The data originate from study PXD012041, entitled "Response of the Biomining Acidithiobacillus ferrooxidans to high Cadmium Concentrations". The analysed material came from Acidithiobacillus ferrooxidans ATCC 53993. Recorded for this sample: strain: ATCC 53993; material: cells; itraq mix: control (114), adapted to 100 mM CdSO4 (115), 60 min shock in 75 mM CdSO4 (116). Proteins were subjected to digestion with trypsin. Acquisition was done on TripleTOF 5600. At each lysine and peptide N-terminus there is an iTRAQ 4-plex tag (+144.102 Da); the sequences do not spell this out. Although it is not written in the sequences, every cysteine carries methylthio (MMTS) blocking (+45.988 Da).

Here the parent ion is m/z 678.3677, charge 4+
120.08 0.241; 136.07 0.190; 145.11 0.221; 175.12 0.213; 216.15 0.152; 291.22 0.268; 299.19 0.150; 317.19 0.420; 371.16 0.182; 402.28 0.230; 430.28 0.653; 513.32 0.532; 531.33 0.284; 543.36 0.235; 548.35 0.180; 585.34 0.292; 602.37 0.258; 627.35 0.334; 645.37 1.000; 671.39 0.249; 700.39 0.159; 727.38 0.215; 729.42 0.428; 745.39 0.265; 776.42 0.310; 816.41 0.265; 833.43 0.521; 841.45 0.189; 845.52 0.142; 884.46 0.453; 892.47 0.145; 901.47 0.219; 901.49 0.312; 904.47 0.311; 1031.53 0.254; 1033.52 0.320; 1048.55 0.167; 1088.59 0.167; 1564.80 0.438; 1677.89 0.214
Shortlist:
#1 ATITNMGAELGATTSVFPSDAVTRR (confidence 0.90)
Modified residues: only the fixed ones | Precursor mass error: +19.9 ppm | Bonds covered: 14 of 24 | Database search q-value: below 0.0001 | Residues the ladder does not order: G11-V16, P18-D20, A21-R24
Fragment assignments: Imm-F 120.08, tag ion 145.11, y1 175.12, b1 216.15, b2-H2O 299.19, b2 317.19, PSDA internal 371.16, a3 402.28, b3 430.28, b4-H2O 513.32, b4 531.33, y5-NH3 585.34, y5 602.37, b5-H2O 627.35, b5 645.37, y14-H2O²⁺ 745.39, b6 776.42, b7-NH3 816.41, b7 833.43, y8-NH3 884.46, y8 901.49, b8 904.47, y9-NH3 1031.53, b9 1033.52, y9 1048.55, y15 1564.80, y16 1677.89